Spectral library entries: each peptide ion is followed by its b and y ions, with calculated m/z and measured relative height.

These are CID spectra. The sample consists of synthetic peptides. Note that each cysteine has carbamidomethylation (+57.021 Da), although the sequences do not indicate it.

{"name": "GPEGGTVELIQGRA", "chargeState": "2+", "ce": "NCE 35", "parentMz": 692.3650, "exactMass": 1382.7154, "peak_mz": [246.156,284.124,303.178,341.146,398.167,431.236,443.261,499.215,522.296,544.320,598.283,615.328,647.841,657.404,663.854,727.326,786.447,840.410,885.515,953.494,986.563,1043.584,1081.552,1100.606,1138.574,1229.648], "y": [0.012,0.074,0.197,0.101,0.038,0.473,0.007,0.060,0.010,0.368,0.147,0.026,1.000,0.354,0.104,0.053,0.605,0.108,0.318,0.232,0.154,0.138,0.143,0.276,0.021,0.062], "ion": ["y2","b3","y3","b4","b5","y4","y8^2+","b6","y10^2+","y5","b7","y12^2+","b13^2+","y6","y13^2+","b8","y7","b9","y8","b10","y9","y10","b11","y11","b12","y12"]}

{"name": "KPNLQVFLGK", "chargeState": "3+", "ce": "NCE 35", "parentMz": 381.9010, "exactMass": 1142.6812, "peak_mz": [113.581,147.113,159.113,170.603,204.134,226.155,227.145,232.647,291.174,317.218,340.708,346.211,402.753,414.242,453.282,459.774,464.287,470.784,499.295,508.300,563.355,581.341,680.409,691.414,827.477], "y": [0.001,0.047,0.023,0.004,0.162,0.188,0.064,0.380,0.895,0.424,0.718,0.093,0.042,0.118,0.188,0.100,1.000,0.294,0.024,0.012,0.835,0.431,0.193,0.033,0.008], "ion": ["b2^2+","y1","y3^2+","b3^2+","y2","b2","b4^2+","y4^2+","b5^2+","y3","b6^2+","y6^2+","y7^2+","b7^2+","b4","y8^2+","y4","b8^2+","b9^2+","y9^2+","y5","b5","b6","y6","b7"]}

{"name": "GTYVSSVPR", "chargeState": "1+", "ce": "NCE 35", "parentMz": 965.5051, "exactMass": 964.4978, "peak_mz": [272.172,322.140,371.240,421.208,458.272,508.240,545.304,595.272,644.373,694.341,791.393,807.436,908.484], "y": [0.623,0.200,0.629,0.430,1.000,0.306,0.899,0.888,0.674,0.453,0.027,0.750,0.087], "ion": ["y2","b3","y3","b4","y4","b5","y5","b6","y6","b7","b8","y7","y8"]}

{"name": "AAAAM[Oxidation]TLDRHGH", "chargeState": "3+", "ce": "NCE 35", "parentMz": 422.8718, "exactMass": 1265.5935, "peak_mz": [143.081,156.077,175.582,213.098,214.119,253.633,285.156,311.146,350.157,367.688,418.212,432.191,459.229,491.730,506.258,527.248,527.759,533.239,556.269,562.767,598.285,621.285,646.323,734.369,761.350,835.417,917.451], "y": [0.038,0.002,0.001,0.001,0.012,0.003,0.003,0.004,0.002,0.004,0.001,0.001,0.002,0.049,0.004,0.087,0.059,0.001,0.005,1.000,0.046,0.002,0.001,0.001,0.001,0.001,0.001], "ion": ["b2","y1","y3^2+","y2","b3","y4^2+","b4","y5^2+","y3","y6^2+","y7^2+","b5","b9^2+","y8^2+","y4","y9^2+","b10^2+","b6","b11^2+","y10^2+","y11^2+","y5","b7","y6","b8","y7","b9"]}

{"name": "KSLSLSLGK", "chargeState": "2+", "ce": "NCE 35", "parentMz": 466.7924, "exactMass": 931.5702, "peak_mz": [147.113,204.134,216.134,265.171,317.218,329.218,359.229,365.229,393.740,402.745,404.250,416.250,517.334,529.334,604.366,616.366,717.451,729.451,786.472,804.483], "y": [0.015,0.045,0.028,0.001,0.028,0.017,0.007,0.004,0.013,0.003,0.066,0.008,0.042,0.023,0.164,0.022,0.242,0.069,0.127,1.000], "ion": ["y1","y2","b2","b5^2+","y3","b3","y7^2+","b7^2+","b8^2+","y8^2+","y4","b4","y5","b5","y6","b6","y7","b7","b8","y8"]}

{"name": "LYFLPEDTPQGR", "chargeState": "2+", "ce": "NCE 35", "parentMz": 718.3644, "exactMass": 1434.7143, "peak_mz": [232.140,277.155,360.199,401.688,424.223,450.215,457.252,506.757,537.307,558.299,580.291,634.360,661.822,673.326,763.403,802.369,878.429,899.422,979.477,1012.506,1076.530,1159.574,1204.589,1261.610,1322.638], "y": [0.004,0.089,0.002,0.001,0.349,0.083,0.067,0.035,0.235,0.043,0.044,0.010,0.020,0.030,0.011,0.018,0.028,1.000,0.050,0.092,0.001,0.080,0.009,0.002,0.001], "ion": ["y2","b2","y3","y7^2+","b3","y8^2+","y4","y9^2+","b4","y5","y10^2+","b5","y11^2+","y6","b6","y7","b7","y8","b8","y9","b9","y10","b10","b11","y11"]}

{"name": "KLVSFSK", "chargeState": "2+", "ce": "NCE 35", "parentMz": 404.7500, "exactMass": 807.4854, "peak_mz": [147.113,234.145,242.186,284.160,288.181,331.697,341.255,381.213,428.287,468.245,567.314,575.355,662.387,680.398], "y": [0.034,0.039,0.049,0.002,0.001,0.002,0.043,0.029,0.008,0.177,0.777,0.032,0.087,1.000], "ion": ["y1","y2","b2","y5^2+","b5^2+","b6^2+","b3","y3","b4","y4","y5","b5","b6","y6"]}

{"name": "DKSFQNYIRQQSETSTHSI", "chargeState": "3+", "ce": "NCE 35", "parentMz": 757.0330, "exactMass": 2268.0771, "peak_mz": [219.134,229.124,244.129,331.161,356.193,360.669,431.201,442.201,457.241,478.230,495.230,544.273,576.793,606.288,637.310,645.320,693.852,704.852,720.331,748.368,774.363,775.384,812.889,861.395,863.413,883.394,896.435,906.929,957.453,969.969,989.453,996.479,1013.485,1025.983,1069.499,1077.532,1117.512,1152.580,1273.613,1280.638,1408.697,1549.760,1624.771,1663.803,1913.899], "y": [0.006,0.019,0.110,0.048,0.095,0.020,0.033,0.049,0.075,0.073,0.135,0.344,0.066,0.108,0.194,0.147,0.295,0.327,0.218,0.610,0.040,0.130,0.185,0.190,0.137,0.093,0.297,0.189,0.482,1.000,0.056,0.222,0.970,0.482,0.148,0.019,0.044,0.054,0.020,0.017,0.006,0.003,0.002,0.002,0.002], "ion": ["y2","y4^2+","b2","b3","y3","b6^2+","y8^2+","b7^2+","y4","b4","y9^2+","y5","b9^2+","b5","y11^2+","y6","y12^2+","b11^2+","b6","b12^2+","y7","y13^2+","b13^2+","y8","b14^2+","b7","y15^2+","b15^2+","b16^2+","y16^2+","y9","b8","y17^2+","b17^2+","b18^2+","y18^2+","y10","b9","y11","b10","b11","y13","b13","y14","b16"]}

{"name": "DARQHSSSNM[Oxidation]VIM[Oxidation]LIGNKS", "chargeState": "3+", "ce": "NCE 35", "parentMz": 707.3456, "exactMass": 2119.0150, "peak_mz": [203.108,234.145,236.119,304.649,316.192,343.172,348.165,348.188,391.681,405.209,435.197,446.252,471.231,492.218,518.293,565.736,569.304,608.290,615.270,626.325,631.377,669.841,671.812,695.322,713.357,745.330,756.873,778.413,782.354,801.872,858.414,869.386,886.925,889.432,891.497,943.946,967.483,983.429,990.565,1007.993,1130.464,1137.601,1229.533,1251.644,1338.676,1342.617,1425.708,1489.652,1512.740], "y": [0.025,0.051,0.011,0.070,0.036,0.037,0.092,0.092,0.039,0.237,0.034,0.065,0.067,0.159,0.159,0.502,0.139,0.256,0.584,0.289,0.331,0.366,0.912,0.795,0.093,0.470,0.079,0.270,0.135,1.000,0.875,0.149,0.164,0.171,0.299,0.306,0.045,0.083,0.094,0.128,0.044,0.035,0.028,0.024,0.016,0.016,0.011,0.001,0.005], "ion": ["y4^2+","y2","b4^2+","b5^2+","y6^2+","b3","b6^2+","y3","b7^2+","y4","b8^2+","y8^2+","b4","b9^2+","y5","b10^2+","y10^2+","b5","b11^2+","y11^2+","y6","y12^2+","b12^2+","b6","y13^2+","b13^2+","y14^2+","y7","b7","b14^2+","b15^2+","b8","b16^2+","y16^2+","y8","b17^2+","y17^2+","b9","y9","b18^2+","b10","y10","b11","y11","y12","b12","y13","b13","y14"]}